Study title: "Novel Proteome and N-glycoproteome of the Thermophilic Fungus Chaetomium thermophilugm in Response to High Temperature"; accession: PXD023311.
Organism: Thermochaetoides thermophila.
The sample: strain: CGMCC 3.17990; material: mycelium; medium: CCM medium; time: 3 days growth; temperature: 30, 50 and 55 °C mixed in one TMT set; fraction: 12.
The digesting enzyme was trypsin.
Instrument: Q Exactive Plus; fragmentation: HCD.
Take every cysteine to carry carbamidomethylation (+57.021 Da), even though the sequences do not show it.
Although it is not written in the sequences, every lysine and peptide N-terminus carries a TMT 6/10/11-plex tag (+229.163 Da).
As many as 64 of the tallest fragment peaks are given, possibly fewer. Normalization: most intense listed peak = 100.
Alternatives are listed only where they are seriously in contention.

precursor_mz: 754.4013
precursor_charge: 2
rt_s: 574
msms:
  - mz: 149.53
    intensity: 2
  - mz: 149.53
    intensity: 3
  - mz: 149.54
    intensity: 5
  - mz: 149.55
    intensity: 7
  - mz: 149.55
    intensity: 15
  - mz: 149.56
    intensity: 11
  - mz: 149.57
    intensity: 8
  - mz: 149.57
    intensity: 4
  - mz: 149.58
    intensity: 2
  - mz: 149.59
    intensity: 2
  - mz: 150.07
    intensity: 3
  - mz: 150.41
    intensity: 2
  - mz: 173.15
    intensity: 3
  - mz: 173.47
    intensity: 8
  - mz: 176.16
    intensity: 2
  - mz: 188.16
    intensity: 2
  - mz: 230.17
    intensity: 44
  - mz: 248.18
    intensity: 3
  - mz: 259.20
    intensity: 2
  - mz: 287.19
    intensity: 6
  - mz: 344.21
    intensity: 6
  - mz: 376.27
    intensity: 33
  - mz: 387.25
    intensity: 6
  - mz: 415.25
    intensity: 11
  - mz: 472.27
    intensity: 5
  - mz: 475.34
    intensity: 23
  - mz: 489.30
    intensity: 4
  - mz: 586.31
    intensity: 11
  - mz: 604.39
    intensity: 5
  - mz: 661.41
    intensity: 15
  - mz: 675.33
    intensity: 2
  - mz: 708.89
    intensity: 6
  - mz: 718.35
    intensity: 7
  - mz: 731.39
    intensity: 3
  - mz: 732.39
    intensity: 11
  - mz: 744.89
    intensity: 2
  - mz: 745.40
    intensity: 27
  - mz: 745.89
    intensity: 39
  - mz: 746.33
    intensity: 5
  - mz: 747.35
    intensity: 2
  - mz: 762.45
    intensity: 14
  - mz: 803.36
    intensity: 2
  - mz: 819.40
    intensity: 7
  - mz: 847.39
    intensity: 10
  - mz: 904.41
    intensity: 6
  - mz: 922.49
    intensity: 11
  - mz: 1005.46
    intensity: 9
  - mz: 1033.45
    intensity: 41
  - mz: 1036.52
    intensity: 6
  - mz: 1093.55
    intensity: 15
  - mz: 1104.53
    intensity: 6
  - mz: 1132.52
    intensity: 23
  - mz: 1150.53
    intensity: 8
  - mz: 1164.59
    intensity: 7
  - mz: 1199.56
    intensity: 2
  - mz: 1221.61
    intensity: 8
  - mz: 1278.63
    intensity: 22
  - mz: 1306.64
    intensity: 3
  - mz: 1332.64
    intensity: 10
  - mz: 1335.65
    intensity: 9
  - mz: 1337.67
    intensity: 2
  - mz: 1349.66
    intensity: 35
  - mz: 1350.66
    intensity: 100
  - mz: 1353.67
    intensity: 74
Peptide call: GGAGNCTGEVK
Posterior probability: 99%
Mods: only the fixed ones | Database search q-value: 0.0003 | Source protein: MARVEL domain-containing protein (CTHT_0065350, G0SG78) | Protein positions: 103-113 | Measured neutral mass: 1506.788 Da | Residues the ladder does not order: none
What each peak is:
* 230.17 = cleaved tag
* 259.20 = a1
* 287.19 = b1
* 344.21 = b2
* 376.27 = y1
* 387.25 = a3
* 415.25 = b3
* 472.27 = b4
* 475.34 = y2
* 586.31 = b5
* 604.39 = y3
* 661.41 = y4
* 745.40 = precursor-H2O^2
* 745.89 = precursor-NH3^2
* 762.45 = y5
* 819.40 = a7
* 847.39 = b7
* 904.41 = b8
* 922.49 = y6
* 1005.46 = a9
* 1033.45 = b9
* 1036.52 = y7
* 1093.55 = y8
* 1104.53 = a10
* 1132.52 = b10
* 1164.59 = y9
* 1221.61 = y10